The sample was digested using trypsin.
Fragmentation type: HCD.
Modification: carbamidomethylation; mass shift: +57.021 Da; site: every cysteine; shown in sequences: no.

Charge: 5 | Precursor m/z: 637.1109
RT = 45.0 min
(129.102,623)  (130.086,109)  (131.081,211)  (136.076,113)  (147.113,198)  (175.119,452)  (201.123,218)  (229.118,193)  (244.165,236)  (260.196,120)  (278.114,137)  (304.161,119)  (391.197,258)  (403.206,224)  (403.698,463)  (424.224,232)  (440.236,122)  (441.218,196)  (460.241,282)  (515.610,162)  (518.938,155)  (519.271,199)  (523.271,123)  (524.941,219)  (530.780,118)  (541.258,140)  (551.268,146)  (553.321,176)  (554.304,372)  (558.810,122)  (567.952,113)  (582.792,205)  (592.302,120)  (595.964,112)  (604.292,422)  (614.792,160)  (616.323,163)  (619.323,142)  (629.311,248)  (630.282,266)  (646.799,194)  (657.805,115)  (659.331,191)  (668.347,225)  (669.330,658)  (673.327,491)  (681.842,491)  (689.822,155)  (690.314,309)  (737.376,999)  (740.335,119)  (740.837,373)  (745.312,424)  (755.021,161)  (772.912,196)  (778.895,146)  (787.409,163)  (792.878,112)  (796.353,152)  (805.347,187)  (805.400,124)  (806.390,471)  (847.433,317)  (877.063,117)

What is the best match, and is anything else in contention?
SAAREDDSIRPFKVETSDEEIHDLHQ(deam)R (99%)

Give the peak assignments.
m/z 175.119: y1
m/z 304.161: y2
m/z 441.218: y3
m/z 554.304: y4
m/z 669.330: y5
m/z 806.390: y6
m/z 403.698: y6²⁺
m/z 460.241: y7²⁺
m/z 646.799: y10²⁺
m/z 690.314: y11²⁺
m/z 740.837: y12²⁺
m/z 630.282: b6
m/z 745.312: b7
m/z 551.268: b10²⁺
m/z 673.327: b12²⁺
m/z 737.376: b13²⁺
m/z 524.941: b14³⁺
m/z 567.952: b15³⁺
m/z 755.021: b20³⁺
m/z 796.353: y13-H2O²⁺
m/z 131.081: a2
m/z 201.123: int. SI
m/z 229.118: int. VE

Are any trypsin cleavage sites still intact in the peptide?
The peptide has 2, after R4 and K13.

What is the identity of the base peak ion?
m/z 737.376 represents b13²⁺, namely the first 13 residues (SAAREDDSIRPFK), charge 2+.

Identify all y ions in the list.
y1, y2, y3, y4, y5, y6, y7, y10, y11 and y12.